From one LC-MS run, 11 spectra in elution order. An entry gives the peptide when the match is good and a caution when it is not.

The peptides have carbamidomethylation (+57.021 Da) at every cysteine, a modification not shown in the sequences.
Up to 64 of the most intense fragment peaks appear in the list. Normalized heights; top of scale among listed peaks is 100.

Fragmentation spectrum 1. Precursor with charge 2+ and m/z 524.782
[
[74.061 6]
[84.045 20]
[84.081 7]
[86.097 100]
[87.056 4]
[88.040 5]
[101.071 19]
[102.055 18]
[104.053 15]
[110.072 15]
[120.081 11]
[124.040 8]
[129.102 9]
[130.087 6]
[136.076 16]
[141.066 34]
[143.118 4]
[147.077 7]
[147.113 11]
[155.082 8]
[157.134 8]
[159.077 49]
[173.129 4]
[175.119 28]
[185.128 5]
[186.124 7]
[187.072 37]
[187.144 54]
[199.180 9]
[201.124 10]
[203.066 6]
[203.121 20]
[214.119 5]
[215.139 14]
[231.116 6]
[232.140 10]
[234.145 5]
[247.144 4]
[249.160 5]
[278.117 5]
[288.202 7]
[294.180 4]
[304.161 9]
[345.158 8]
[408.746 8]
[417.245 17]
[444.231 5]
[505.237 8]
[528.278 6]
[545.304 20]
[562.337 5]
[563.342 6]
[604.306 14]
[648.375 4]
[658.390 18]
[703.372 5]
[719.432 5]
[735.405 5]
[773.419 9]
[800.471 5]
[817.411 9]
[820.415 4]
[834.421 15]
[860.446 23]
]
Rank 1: TLAESVDVSK
Estimated probability: 0.70
Assigned peaks:
[
[74.061 6] "a(1)"
[84.045 20] "Imm-E-H2O"
[84.081 7] "Imm-K-NH3"
[86.097 100] "Imm-L/I"
[87.056 4] "unassigned"
[88.040 5] "Imm-D"
[101.071 19] "unassigned"
[102.055 18] "Imm-E"
[104.053 15] "unassigned"
[110.072 15] "unassigned"
[120.081 11] "unassigned"
[124.040 8] "unassigned"
[129.102 9] "y(1)-H2O"
[130.087 6] "y(1)-NH3"
[136.076 16] "unassigned"
[141.066 34] "unassigned"
[143.118 4] "unassigned"
[147.077 7] "unassigned"
[147.113 11] "y(1)"
[155.082 8] "unassigned"
[157.134 8] "unassigned"
[159.077 49] "unassigned"
[173.129 4] "unassigned"
[175.119 28] "unassigned"
[185.128 5] "unassigned"
[186.124 7] "unassigned"
[187.072 37] "unassigned"
[187.144 54] "a(2)"
[199.180 9] "unassigned"
[201.124 10] "unassigned"
[203.066 6] "unassigned"
[203.121 20] "unassigned"
[214.119 5] "unassigned"
[215.139 14] "b(2)"
[231.116 6] "unassigned"
[232.140 10] "unassigned"
[234.145 5] "y(2)"
[247.144 4] "unassigned"
[249.160 5] "unassigned"
[278.117 5] "unassigned"
[288.202 7] "unassigned"
[294.180 4] "unassigned"
[304.161 9] "unassigned"
[345.158 8] "unassigned"
[408.746 8] "unassigned"
[417.245 17] "unassigned"
[444.231 5] "unassigned"
[505.237 8] "unassigned"
[528.278 6] "unassigned"
[545.304 20] "unassigned"
[562.337 5] "unassigned"
[563.342 6] "unassigned"
[604.306 14] "unassigned"
[648.375 4] "unassigned"
[658.390 18] "unassigned"
[703.372 5] "unassigned"
[719.432 5] "unassigned"
[735.405 5] "unassigned"
[773.419 9] "unassigned"
[800.471 5] "unassigned"
[817.411 9] "unassigned"
[820.415 4] "unassigned"
[834.421 15] "y(8)"
[860.446 23] "unassigned"
]

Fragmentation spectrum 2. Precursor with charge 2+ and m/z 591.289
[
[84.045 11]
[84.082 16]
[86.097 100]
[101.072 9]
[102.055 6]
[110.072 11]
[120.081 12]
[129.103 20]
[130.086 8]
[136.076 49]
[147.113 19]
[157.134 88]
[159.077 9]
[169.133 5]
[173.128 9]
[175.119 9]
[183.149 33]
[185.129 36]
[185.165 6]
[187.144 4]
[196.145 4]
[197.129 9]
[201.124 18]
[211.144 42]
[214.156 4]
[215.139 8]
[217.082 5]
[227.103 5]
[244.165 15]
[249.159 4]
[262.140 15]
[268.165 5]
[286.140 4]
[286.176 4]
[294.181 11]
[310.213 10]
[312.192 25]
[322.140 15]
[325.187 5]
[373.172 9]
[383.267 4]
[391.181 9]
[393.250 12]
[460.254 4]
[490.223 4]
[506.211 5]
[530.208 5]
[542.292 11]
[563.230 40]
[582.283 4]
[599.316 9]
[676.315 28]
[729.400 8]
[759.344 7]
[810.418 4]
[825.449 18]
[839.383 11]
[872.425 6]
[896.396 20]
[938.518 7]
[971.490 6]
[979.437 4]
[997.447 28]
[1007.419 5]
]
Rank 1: ALTGYLGDEDK
Estimated probability: 0.99
Assigned peaks:
[
[84.045 11] "Imm-E-H2O"
[84.082 16] "Imm-K-NH3"
[86.097 100] "Imm-L/I"
[101.072 9] "unassigned"
[102.055 6] "Imm-E"
[110.072 11] "unassigned"
[120.081 12] "unassigned"
[129.103 20] "y(1)-H2O"
[130.086 8] "y(1)-NH3"
[136.076 49] "Imm-Y"
[147.113 19] "y(1)"
[157.134 88] "a(2)"
[159.077 9] "internal-TG"
[169.133 5] "unassigned"
[173.128 9] "unassigned"
[175.119 9] "unassigned"
[183.149 33] "unassigned"
[185.129 36] "b(2)"
[185.165 6] "unassigned"
[187.144 4] "internal-LT-CO"
[196.145 4] "unassigned"
[197.129 9] "internal-LT-H2O"
[201.124 18] "unassigned"
[211.144 42] "unassigned"
[214.156 4] "unassigned"
[215.139 8] "internal-LT"
[217.082 5] "unassigned"
[227.103 5] "unassigned"
[244.165 15] "unassigned"
[249.159 4] "unassigned"
[262.140 15] "y(2)"
[268.165 5] "b(3)-H2O"
[286.140 4] "internal-LGD"
[286.176 4] "b(3)"
[294.181 11] "unassigned"
[310.213 10] "unassigned"
[312.192 25] "unassigned"
[322.140 15] "internal-TGY"
[325.187 5] "b(4)-H2O"
[373.172 9] "y(3)-H2O"
[383.267 4] "unassigned"
[391.181 9] "y(3)"
[393.250 12] "unassigned"
[460.254 4] "unassigned"
[490.223 4] "y(9)-H2O++"
[506.211 5] "y(4)"
[530.208 5] "unassigned"
[542.292 11] "unassigned"
[563.230 40] "y(5)"
[582.283 4] "p-H2O++"
[599.316 9] "unassigned"
[676.315 28] "y(6)"
[729.400 8] "unassigned"
[759.344 7] "unassigned"
[810.418 4] "unassigned"
[825.449 18] "unassigned"
[839.383 11] "y(7)"
[872.425 6] "unassigned"
[896.396 20] "y(8)"
[938.518 7] "unassigned"
[971.490 6] "unassigned"
[979.437 4] "y(9)-H2O"
[997.447 28] "y(9)"
[1007.419 5] "unassigned"
]

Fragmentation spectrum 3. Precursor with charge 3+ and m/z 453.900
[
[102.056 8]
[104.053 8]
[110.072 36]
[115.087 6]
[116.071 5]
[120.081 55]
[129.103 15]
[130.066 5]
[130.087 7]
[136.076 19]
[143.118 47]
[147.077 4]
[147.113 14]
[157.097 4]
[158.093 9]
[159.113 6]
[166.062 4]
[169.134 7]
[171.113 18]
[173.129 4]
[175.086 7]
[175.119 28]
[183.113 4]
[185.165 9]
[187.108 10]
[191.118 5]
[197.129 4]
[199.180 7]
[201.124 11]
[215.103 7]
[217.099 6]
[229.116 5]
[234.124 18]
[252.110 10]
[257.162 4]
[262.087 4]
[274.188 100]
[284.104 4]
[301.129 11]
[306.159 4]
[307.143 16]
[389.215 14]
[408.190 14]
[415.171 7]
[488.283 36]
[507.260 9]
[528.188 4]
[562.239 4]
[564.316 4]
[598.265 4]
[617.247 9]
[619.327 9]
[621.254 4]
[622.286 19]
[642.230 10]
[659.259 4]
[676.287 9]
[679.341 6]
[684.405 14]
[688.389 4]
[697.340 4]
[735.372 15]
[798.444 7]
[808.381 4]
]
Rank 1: NFYHNPVVDVR
Estimated probability: 0.99
Assigned peaks:
[
[102.056 8] "unassigned"
[104.053 8] "unassigned"
[110.072 36] "Imm-H"
[115.087 6] "unassigned"
[116.071 5] "unassigned"
[120.081 55] "Imm-F"
[129.103 15] "unassigned"
[130.066 5] "unassigned"
[130.087 7] "unassigned"
[136.076 19] "Imm-Y"
[143.118 47] "unassigned"
[147.077 4] "unassigned"
[147.113 14] "unassigned"
[157.097 4] "unassigned"
[158.093 9] "y(1)-NH3"
[159.113 6] "unassigned"
[166.062 4] "unassigned"
[169.134 7] "internal-PV-CO"
[171.113 18] "unassigned"
[173.129 4] "unassigned"
[175.086 7] "unassigned"
[175.119 28] "y(1)"
[183.113 4] "unassigned"
[185.165 9] "unassigned"
[187.108 10] "internal-VD-CO"
[191.118 5] "unassigned"
[197.129 4] "internal-PV"
[199.180 7] "unassigned"
[201.124 11] "unassigned"
[215.103 7] "internal-VD"
[217.099 6] "unassigned"
[229.116 5] "unassigned"
[234.124 18] "a(2)"
[252.110 10] "internal-HN"
[257.162 4] "y(2)-NH3"
[262.087 4] "unassigned"
[274.188 100] "y(2)"
[284.104 4] "unassigned"
[301.129 11] "internal-YH"
[306.159 4] "unassigned"
[307.143 16] "unassigned"
[389.215 14] "y(3)"
[408.190 14] "unassigned"
[415.171 7] "internal-YHN"
[488.283 36] "y(4)"
[507.260 9] "unassigned"
[528.188 4] "unassigned"
[562.239 4] "b(4)"
[564.316 4] "unassigned"
[598.265 4] "unassigned"
[617.247 9] "unassigned"
[619.327 9] "unassigned"
[621.254 4] "unassigned"
[622.286 19] "unassigned"
[642.230 10] "unassigned"
[659.259 4] "b(5)-NH3"
[676.287 9] "b(5)"
[679.341 6] "unassigned"
[684.405 14] "y(6)"
[688.389 4] "unassigned"
[697.340 4] "unassigned"
[735.372 15] "unassigned"
[798.444 7] "y(7)"
[808.381 4] "unassigned"
]

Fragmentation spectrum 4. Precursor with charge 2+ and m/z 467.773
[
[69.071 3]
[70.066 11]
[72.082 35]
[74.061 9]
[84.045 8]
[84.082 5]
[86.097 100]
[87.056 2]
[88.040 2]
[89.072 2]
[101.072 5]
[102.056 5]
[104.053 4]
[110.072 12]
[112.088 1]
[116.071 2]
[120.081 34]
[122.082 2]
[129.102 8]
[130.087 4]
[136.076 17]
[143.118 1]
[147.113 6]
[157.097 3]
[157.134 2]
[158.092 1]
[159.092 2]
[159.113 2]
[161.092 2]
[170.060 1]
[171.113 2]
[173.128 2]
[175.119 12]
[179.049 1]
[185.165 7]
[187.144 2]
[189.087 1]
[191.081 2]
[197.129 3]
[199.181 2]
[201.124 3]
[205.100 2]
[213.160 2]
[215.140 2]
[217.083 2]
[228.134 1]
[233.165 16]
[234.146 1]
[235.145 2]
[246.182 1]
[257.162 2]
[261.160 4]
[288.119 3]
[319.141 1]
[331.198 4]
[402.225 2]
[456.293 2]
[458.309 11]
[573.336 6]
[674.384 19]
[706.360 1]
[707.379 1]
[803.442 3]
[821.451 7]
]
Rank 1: IFTDAIVR
Estimated probability: 0.99
Assigned peaks:
[
[69.071 3] "unassigned"
[70.066 11] "unassigned"
[72.082 35] "Imm-V"
[74.061 9] "Imm-T"
[84.045 8] "unassigned"
[84.082 5] "unassigned"
[86.097 100] "Imm-L/I"
[87.056 2] "unassigned"
[88.040 2] "Imm-D"
[89.072 2] "unassigned"
[101.072 5] "unassigned"
[102.056 5] "unassigned"
[104.053 4] "unassigned"
[110.072 12] "unassigned"
[112.088 1] "Imm-R-NH3"
[116.071 2] "unassigned"
[120.081 34] "Imm-F"
[122.082 2] "unassigned"
[129.102 8] "unassigned"
[130.087 4] "unassigned"
[136.076 17] "unassigned"
[143.118 1] "unassigned"
[147.113 6] "unassigned"
[157.097 3] "unassigned"
[157.134 2] "unassigned"
[158.092 1] "y(1)-NH3"
[159.092 2] "unassigned"
[159.113 2] "unassigned"
[161.092 2] "unassigned"
[170.060 1] "unassigned"
[171.113 2] "unassigned"
[173.128 2] "unassigned"
[175.119 12] "y(1)"
[179.049 1] "unassigned"
[185.165 7] "internal-IV-CO"
[187.144 2] "unassigned"
[189.087 1] "internal-TD-CO"
[191.081 2] "unassigned"
[197.129 3] "unassigned"
[199.181 2] "unassigned"
[201.124 3] "unassigned"
[205.100 2] "unassigned"
[213.160 2] "internal-IV"
[215.140 2] "unassigned"
[217.083 2] "internal-TD"
[228.134 1] "unassigned"
[233.165 16] "a(2)"
[234.146 1] "unassigned"
[235.145 2] "unassigned"
[246.182 1] "unassigned"
[257.162 2] "y(2)-NH3"
[261.160 4] "b(2)"
[288.119 3] "internal-TDA"
[319.141 1] "unassigned"
[331.198 4] "unassigned"
[402.225 2] "y(7)-H2O++"
[456.293 2] "unassigned"
[458.309 11] "y(4)"
[573.336 6] "y(5)"
[674.384 19] "y(6)"
[706.360 1] "unassigned"
[707.379 1] "unassigned"
[803.442 3] "y(7)-H2O"
[821.451 7] "y(7)"
]

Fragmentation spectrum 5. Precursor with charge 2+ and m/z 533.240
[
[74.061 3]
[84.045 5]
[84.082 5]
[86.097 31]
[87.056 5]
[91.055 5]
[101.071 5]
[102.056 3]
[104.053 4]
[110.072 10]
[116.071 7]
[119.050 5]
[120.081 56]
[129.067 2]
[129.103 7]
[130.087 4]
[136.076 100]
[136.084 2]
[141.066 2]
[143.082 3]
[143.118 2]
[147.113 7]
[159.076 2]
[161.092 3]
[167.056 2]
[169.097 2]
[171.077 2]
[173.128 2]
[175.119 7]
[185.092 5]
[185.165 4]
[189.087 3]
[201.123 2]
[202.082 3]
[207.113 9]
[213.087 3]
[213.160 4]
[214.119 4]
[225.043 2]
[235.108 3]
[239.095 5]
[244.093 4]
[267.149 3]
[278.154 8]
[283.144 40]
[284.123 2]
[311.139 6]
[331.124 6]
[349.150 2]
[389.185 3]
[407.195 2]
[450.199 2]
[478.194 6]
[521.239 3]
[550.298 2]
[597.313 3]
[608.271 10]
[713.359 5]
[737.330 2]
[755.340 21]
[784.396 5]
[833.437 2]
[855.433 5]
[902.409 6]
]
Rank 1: YFFSNEMK
Estimated probability: 0.99
Assigned peaks:
[
[74.061 3] "unassigned"
[84.045 5] "Imm-E-H2O"
[84.082 5] "Imm-K-NH3"
[86.097 31] "unassigned"
[87.056 5] "Imm-N"
[91.055 5] "unassigned"
[101.071 5] "unassigned"
[102.056 3] "Imm-E"
[104.053 4] "Imm-M"
[110.072 10] "unassigned"
[116.071 7] "unassigned"
[119.050 5] "unassigned"
[120.081 56] "Imm-F"
[129.067 2] "unassigned"
[129.103 7] "y(1)-H2O"
[130.087 4] "y(1)-NH3"
[136.076 100] "Imm-Y"
[136.084 2] "unassigned"
[141.066 2] "unassigned"
[143.082 3] "unassigned"
[143.118 2] "unassigned"
[147.113 7] "y(1)"
[159.076 2] "unassigned"
[161.092 3] "unassigned"
[167.056 2] "unassigned"
[169.097 2] "unassigned"
[171.077 2] "unassigned"
[173.128 2] "unassigned"
[175.119 7] "unassigned"
[185.092 5] "unassigned"
[185.165 4] "unassigned"
[189.087 3] "unassigned"
[201.123 2] "unassigned"
[202.082 3] "internal-SN"
[207.113 9] "internal-FS-CO"
[213.087 3] "unassigned"
[213.160 4] "unassigned"
[214.119 4] "unassigned"
[225.043 2] "unassigned"
[235.108 3] "internal-FS"
[239.095 5] "unassigned"
[244.093 4] "internal-NE"
[267.149 3] "unassigned"
[278.154 8] "y(2)"
[283.144 40] "a(2)"
[284.123 2] "unassigned"
[311.139 6] "b(2)"
[331.124 6] "internal-SNE"
[349.150 2] "internal-FSN"
[389.185 3] "y(3)-H2O"
[407.195 2] "y(3)"
[450.199 2] "unassigned"
[478.194 6] "internal-FSNE"
[521.239 3] "y(4)"
[550.298 2] "unassigned"
[597.313 3] "unassigned"
[608.271 10] "y(5)"
[713.359 5] "unassigned"
[737.330 2] "y(6)-H2O"
[755.340 21] "y(6)"
[784.396 5] "unassigned"
[833.437 2] "unassigned"
[855.433 5] "unassigned"
[902.409 6] "y(7)"
]

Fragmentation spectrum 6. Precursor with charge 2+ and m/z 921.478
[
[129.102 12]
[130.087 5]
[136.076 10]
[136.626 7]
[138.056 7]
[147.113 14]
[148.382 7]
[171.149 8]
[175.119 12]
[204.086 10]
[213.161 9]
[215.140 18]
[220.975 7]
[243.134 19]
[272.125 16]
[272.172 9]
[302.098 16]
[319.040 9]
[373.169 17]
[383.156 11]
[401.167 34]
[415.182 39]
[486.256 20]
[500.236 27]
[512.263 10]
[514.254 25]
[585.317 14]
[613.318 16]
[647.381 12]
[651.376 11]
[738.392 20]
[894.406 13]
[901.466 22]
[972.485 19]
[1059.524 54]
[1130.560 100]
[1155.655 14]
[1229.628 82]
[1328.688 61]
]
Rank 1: IEGDVVVASAYSHELPR
Estimated probability: 0.99
Assigned peaks:
[
[129.102 12] "unassigned"
[130.087 5] "unassigned"
[136.076 10] "Imm-Y"
[136.626 7] "unassigned"
[138.056 7] "unassigned"
[147.113 14] "unassigned"
[148.382 7] "unassigned"
[171.149 8] "unassigned"
[175.119 12] "y(1)"
[204.086 10] "unassigned"
[213.161 9] "unassigned"
[215.140 18] "a(2)"
[220.975 7] "unassigned"
[243.134 19] "b(2)"
[272.125 16] "internal-GDV"
[272.172 9] "y(2)"
[302.098 16] "internal-EGD"
[319.040 9] "unassigned"
[373.169 17] "unassigned"
[383.156 11] "unassigned"
[401.167 34] "internal-EGDV"
[415.182 39] "b(4)"
[486.256 20] "a(5)"
[500.236 27] "unassigned"
[512.263 10] "unassigned"
[514.254 25] "b(5)"
[585.317 14] "unassigned"
[613.318 16] "b(6)"
[647.381 12] "unassigned"
[651.376 11] "unassigned"
[738.392 20] "y(6)"
[894.406 13] "unassigned"
[901.466 22] "y(7)"
[972.485 19] "y(8)"
[1059.524 54] "y(9)"
[1130.560 100] "y(10)"
[1155.655 14] "unassigned"
[1229.628 82] "y(11)"
[1328.688 61] "y(12)"
]

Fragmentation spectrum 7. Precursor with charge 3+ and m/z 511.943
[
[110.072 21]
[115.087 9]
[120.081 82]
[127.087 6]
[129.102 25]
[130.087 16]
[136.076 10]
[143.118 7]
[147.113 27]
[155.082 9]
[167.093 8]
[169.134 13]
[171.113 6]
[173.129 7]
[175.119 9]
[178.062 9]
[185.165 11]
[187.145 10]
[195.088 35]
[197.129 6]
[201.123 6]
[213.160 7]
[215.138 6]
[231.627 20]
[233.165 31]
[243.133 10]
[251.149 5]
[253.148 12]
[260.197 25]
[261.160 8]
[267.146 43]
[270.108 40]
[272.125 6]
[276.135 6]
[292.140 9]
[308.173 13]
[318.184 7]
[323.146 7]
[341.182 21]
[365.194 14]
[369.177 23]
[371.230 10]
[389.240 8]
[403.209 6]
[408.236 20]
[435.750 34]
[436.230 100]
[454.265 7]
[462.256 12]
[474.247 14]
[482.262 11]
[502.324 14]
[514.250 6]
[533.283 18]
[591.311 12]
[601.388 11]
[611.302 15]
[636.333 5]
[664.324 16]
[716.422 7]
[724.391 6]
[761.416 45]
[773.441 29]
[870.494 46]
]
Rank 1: GHIGAPMPGDVLELK
Estimated probability: 0.99
Assigned peaks:
[
[110.072 21] "Imm-H"
[115.087 9] "unassigned"
[120.081 82] "unassigned"
[127.087 6] "internal-PG-CO"
[129.102 25] "y(1)-H2O"
[130.087 16] "y(1)-NH3"
[136.076 10] "unassigned"
[143.118 7] "internal-IG-CO"
[147.113 27] "y(1)"
[155.082 9] "internal-PG"
[167.093 8] "a(2)"
[169.134 13] "unassigned"
[171.113 6] "internal-IG"
[173.129 7] "unassigned"
[175.119 9] "unassigned"
[178.062 9] "unassigned"
[185.165 11] "internal-VL-CO"
[187.145 10] "unassigned"
[195.088 35] "b(2)"
[197.129 6] "unassigned"
[201.123 6] "unassigned"
[213.160 7] "internal-VL"
[215.138 6] "internal-LE-CO"
[231.627 20] "unassigned"
[233.165 31] "unassigned"
[243.133 10] "internal-LE"
[251.149 5] "internal-HI"
[253.148 12] "unassigned"
[260.197 25] "y(2)"
[261.160 8] "unassigned"
[267.146 43] "b(6)++"
[270.108 40] "internal-PGD"
[272.125 6] "internal-GDV"
[276.135 6] "unassigned"
[292.140 9] "unassigned"
[308.173 13] "b(3)"
[318.184 7] "unassigned"
[323.146 7] "unassigned"
[341.182 21] "unassigned"
[365.194 14] "b(4)"
[369.177 23] "internal-PGDV"
[371.230 10] "y(3)-H2O"
[389.240 8] "y(3)"
[403.209 6] "unassigned"
[408.236 20] "a(5)"
[435.750 34] "y(8)++"
[436.230 100] "b(5)"
[454.265 7] "unassigned"
[462.256 12] "unassigned"
[474.247 14] "unassigned"
[482.262 11] "internal-PGDVL"
[502.324 14] "y(4)"
[514.250 6] "unassigned"
[533.283 18] "b(6)"
[591.311 12] "unassigned"
[601.388 11] "y(5)"
[611.302 15] "internal-PGDVLE"
[636.333 5] "a(7)"
[664.324 16] "b(7)"
[716.422 7] "y(6)"
[724.391 6] "unassigned"
[761.416 45] "unassigned"
[773.441 29] "y(7)"
[870.494 46] "y(8)"
]

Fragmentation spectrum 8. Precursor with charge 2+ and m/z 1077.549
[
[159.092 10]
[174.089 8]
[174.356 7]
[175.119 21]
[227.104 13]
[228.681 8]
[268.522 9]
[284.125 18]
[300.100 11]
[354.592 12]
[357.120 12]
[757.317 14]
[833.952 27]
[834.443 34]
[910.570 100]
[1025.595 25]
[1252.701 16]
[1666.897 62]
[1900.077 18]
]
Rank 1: EMGGLPEGMNLDPELLAVLR
Estimated probability: 0.90
Assigned peaks:
[
[159.092 10] "unassigned"
[174.089 8] "unassigned"
[174.356 7] "unassigned"
[175.119 21] "y(1)"
[227.104 13] "internal-PE"
[228.681 8] "unassigned"
[268.522 9] "unassigned"
[284.125 18] "internal-PEG"
[300.100 11] "b(3)-H2O"
[354.592 12] "unassigned"
[357.120 12] "b(4)-H2O"
[757.317 14] "unassigned"
[833.952 27] "y(15)++"
[834.443 34] "unassigned"
[910.570 100] "y(8)"
[1025.595 25] "y(9)"
[1252.701 16] "y(11)"
[1666.897 62] "y(15)"
[1900.077 18] "unassigned"
]

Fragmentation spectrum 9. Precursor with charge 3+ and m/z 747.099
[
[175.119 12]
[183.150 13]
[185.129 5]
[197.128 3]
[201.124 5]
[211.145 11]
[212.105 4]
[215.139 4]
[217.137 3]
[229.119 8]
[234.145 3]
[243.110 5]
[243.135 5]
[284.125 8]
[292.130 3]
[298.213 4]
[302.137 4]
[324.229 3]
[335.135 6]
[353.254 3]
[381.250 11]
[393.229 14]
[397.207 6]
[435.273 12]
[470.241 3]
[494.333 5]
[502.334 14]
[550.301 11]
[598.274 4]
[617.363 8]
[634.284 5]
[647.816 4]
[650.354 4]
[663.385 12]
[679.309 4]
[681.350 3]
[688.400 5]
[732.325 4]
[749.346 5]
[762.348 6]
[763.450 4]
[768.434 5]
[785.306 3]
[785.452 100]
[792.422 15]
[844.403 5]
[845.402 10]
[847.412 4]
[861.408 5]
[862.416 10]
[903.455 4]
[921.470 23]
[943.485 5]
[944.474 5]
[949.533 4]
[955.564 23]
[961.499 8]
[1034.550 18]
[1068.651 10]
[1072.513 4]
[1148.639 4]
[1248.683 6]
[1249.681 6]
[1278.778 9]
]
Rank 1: YNGITEALVPLLGIPADLITR
Estimated probability: 0.99
Assigned peaks:
[
[175.119 12] "y(1)"
[183.150 13] "internal-PL-CO"
[185.129 5] "internal-AL"
[197.128 3] "internal-VP"
[201.124 5] "unassigned"
[211.145 11] "internal-PL"
[212.105 4] "unassigned"
[215.139 4] "internal-IT"
[217.137 3] "unassigned"
[229.119 8] "unassigned"
[234.145 3] "unassigned"
[243.110 5] "unassigned"
[243.135 5] "unassigned"
[284.125 8] "internal-PAD"
[292.130 3] "unassigned"
[298.213 4] "unassigned"
[302.137 4] "internal-TEA"
[324.229 3] "internal-PLL"
[335.135 6] "b(3)"
[353.254 3] "unassigned"
[381.250 11] "internal-ALVP"
[393.229 14] "y(7)++"
[397.207 6] "internal-IPAD"
[435.273 12] "unassigned"
[470.241 3] "unassigned"
[494.333 5] "internal-PLLGI"
[502.334 14] "y(4)"
[550.301 11] "unassigned"
[598.274 4] "unassigned"
[617.363 8] "y(5)"
[634.284 5] "unassigned"
[647.816 4] "unassigned"
[650.354 4] "unassigned"
[663.385 12] "unassigned"
[679.309 4] "unassigned"
[681.350 3] "unassigned"
[688.400 5] "y(6)"
[732.325 4] "b(7)-NH3"
[749.346 5] "b(7)"
[762.348 6] "unassigned"
[763.450 4] "unassigned"
[768.434 5] "unassigned"
[785.306 3] "unassigned"
[785.452 100] "y(7)"
[792.422 15] "unassigned"
[844.403 5] "unassigned"
[845.402 10] "b(8)-NH3"
[847.412 4] "unassigned"
[861.408 5] "unassigned"
[862.416 10] "unassigned"
[903.455 4] "unassigned"
[921.470 23] "unassigned"
[943.485 5] "b(9)-H2O"
[944.474 5] "b(9)-NH3"
[949.533 4] "unassigned"
[955.564 23] "y(9)"
[961.499 8] "b(9)"
[1034.550 18] "unassigned"
[1068.651 10] "y(10)"
[1072.513 4] "unassigned"
[1148.639 4] "unassigned"
[1248.683 6] "unassigned"
[1249.681 6] "unassigned"
[1278.778 9] "y(12)"
]
Further peaks fit a co-eluting peptide: IDYQNQVQTLLEEIDFLR/3 at m/z 746.39, with 229.119 (b(2)), 435.273 (y(3)), 550.301 (y(4)), 634.284 (b(5)), 663.385 (y(5)), 792.422 (y(6)), 861.408 (b(7)), 921.470 (y(7)), 1034.550 (y(8)), 1248.683 (y(10))

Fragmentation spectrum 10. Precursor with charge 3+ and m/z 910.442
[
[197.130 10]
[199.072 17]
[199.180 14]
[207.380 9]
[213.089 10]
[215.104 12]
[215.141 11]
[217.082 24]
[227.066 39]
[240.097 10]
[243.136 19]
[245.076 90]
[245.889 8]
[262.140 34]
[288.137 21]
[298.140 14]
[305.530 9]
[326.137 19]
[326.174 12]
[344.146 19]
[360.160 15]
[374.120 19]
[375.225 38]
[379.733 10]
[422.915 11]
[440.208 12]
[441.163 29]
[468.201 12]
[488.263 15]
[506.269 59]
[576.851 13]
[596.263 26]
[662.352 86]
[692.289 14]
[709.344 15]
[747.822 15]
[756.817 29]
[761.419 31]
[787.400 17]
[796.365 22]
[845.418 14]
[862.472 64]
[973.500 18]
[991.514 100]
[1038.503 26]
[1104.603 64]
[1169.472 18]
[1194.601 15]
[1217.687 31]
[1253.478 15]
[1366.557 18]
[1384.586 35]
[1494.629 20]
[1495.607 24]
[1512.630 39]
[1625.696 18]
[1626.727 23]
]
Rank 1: EDVDEESIHCGLQLIETVGVMLDK
Estimated probability: 0.99
Assigned peaks:
[
[197.130 10] "unassigned"
[199.072 17] "unassigned"
[199.180 14] "unassigned"
[207.380 9] "unassigned"
[213.089 10] "unassigned"
[215.104 12] "internal-DV"
[215.141 11] "internal-IE-CO"
[217.082 24] "a(2)"
[227.066 39] "b(2)-H2O"
[240.097 10] "unassigned"
[243.136 19] "internal-IE"
[245.076 90] "b(2)"
[245.889 8] "unassigned"
[262.140 34] "y(2)"
[288.137 21] "internal-GVM"
[298.140 14] "unassigned"
[305.530 9] "unassigned"
[326.137 19] "b(3)-H2O"
[326.174 12] "unassigned"
[344.146 19] "b(3)"
[360.160 15] "internal-MLD"
[374.120 19] "internal-DEE"
[375.225 38] "y(3)"
[379.733 10] "unassigned"
[422.915 11] "unassigned"
[440.208 12] "unassigned"
[441.163 29] "b(4)-H2O"
[468.201 12] "internal-IHCG"
[488.263 15] "y(4)-H2O"
[506.269 59] "y(4)"
[576.851 13] "unassigned"
[596.263 26] "unassigned"
[662.352 86] "y(6)"
[692.289 14] "unassigned"
[709.344 15] "unassigned"
[747.822 15] "b(13)-H2O++"
[756.817 29] "b(13)++"
[761.419 31] "y(7)"
[787.400 17] "unassigned"
[796.365 22] "unassigned"
[845.418 14] "unassigned"
[862.472 64] "y(8)"
[973.500 18] "y(9)-H2O"
[991.514 100] "y(9)"
[1038.503 26] "unassigned"
[1104.603 64] "y(10)"
[1169.472 18] "unassigned"
[1194.601 15] "unassigned"
[1217.687 31] "y(11)"
[1253.478 15] "b(11)-H2O"
[1366.557 18] "b(12)-H2O"
[1384.586 35] "b(12)"
[1494.629 20] "b(13)-H2O"
[1495.607 24] "b(13)-NH3"
[1512.630 39] "b(13)"
[1625.696 18] "b(14)"
[1626.727 23] "unassigned"
]

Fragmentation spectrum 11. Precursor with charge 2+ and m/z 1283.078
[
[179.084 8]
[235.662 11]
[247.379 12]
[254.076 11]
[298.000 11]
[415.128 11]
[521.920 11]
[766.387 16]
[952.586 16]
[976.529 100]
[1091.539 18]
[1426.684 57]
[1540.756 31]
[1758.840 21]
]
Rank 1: DWSANFSSMLGYDDPLFAELMR
Estimated probability: 0.60
Assigned peaks:
[
[179.084 8] "unassigned"
[235.662 11] "unassigned"
[247.379 12] "unassigned"
[254.076 11] "unassigned"
[298.000 11] "unassigned"
[415.128 11] "unassigned"
[521.920 11] "unassigned"
[766.387 16] "y(6)"
[952.586 16] "unassigned"
[976.529 100] "y(8)"
[1091.539 18] "y(9)"
[1426.684 57] "y(12)"
[1540.756 31] "unassigned"
[1758.840 21] "unassigned"
]

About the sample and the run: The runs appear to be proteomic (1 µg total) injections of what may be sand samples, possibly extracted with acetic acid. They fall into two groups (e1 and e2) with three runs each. The enzyme used for digestion was trypsin. Ions fragmented via HCD.